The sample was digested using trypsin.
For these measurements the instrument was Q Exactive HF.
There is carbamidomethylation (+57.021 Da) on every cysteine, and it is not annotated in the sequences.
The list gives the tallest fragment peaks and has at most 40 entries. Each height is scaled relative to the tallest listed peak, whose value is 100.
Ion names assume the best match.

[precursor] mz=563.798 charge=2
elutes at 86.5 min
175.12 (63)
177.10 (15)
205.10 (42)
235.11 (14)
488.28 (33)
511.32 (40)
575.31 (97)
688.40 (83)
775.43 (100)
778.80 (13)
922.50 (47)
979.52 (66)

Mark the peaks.
y1+ 175.12; y4+ 488.28; y5+ 575.31; y6+ 688.40; y7+ 775.43; y8+ 922.50; y9+ 979.52; b2+ 205.10; a2+ 177.10; int(FS) 235.11

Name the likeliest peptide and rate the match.
1) FGFSLSAIER | 0.99

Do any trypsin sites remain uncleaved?
None present.

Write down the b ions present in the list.
b2.

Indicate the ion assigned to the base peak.
The peak at m/z 775.43 is y7+: the last 7 residues (SLSAIER), charge 1+.

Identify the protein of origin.
Uncharacterized protein (KK1_030119, A0A151S082), residues 72 to 81.